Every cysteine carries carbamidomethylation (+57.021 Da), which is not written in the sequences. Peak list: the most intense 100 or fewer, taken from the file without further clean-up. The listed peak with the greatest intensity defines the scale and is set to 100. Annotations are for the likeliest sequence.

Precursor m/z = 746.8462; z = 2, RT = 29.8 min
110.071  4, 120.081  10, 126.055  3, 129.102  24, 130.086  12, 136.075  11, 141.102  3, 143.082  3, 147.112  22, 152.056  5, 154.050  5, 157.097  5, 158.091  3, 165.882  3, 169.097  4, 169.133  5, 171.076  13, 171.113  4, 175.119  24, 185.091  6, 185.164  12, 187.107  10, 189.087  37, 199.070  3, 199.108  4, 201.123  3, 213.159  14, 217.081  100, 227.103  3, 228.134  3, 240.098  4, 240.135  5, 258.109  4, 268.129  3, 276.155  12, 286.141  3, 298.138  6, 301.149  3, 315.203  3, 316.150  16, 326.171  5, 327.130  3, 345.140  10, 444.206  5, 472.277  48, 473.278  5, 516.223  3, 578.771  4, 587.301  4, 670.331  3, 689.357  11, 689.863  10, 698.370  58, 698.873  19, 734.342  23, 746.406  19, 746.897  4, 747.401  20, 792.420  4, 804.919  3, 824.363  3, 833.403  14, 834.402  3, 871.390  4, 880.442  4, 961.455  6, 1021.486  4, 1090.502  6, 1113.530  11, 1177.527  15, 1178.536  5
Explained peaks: 147.11 y1, 276.16 y2, 472.28 y4, 587.30 y5, 734.34 y6, 833.40 y7, 961.46 y8, 1090.50 y9, 1177.53 y10, 217.08 b2, 316.15 b3, 129.10 y1-H2O, 130.09 y1-NH3, 199.07 b2-H2O, 298.14 b3-H2O, 189.09 a2, 169.10 internal VS-H2O, 187.11 internal VS, 228.13 internal QV, 240.10 internal EQ-H2O, 258.11 internal EQ, 326.17 internal PVE, 327.13 internal SEQ-H2O, 345.14 internal SEQ, 444.21 internal VSEQ, 473.28 y4 iso1, 834.40 y7 iso1, 1178.54 y10 iso1
Candidate sequences:
- SEVSEQVM[+15.9949]DPVEK (prob. 99%)
Calculated mass: 1491.6763 Da; Bond coverage: 10 of 12; From protein: NADH dehydrogenase [ubiquinone] iron-sulfur protein 4, mitochondrial (PANT1444_LOCUS13568, A0A7S0EV83); Protein positions: 42-54; Residues whose order the peaks leave open: S1-E2, P10-V11

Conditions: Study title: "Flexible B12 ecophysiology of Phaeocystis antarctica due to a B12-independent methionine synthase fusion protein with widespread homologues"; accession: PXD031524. Species sampled: Phaeocystis antarctica. Proteins were cut into peptides with trypsin. Data acquired on Q Exactive.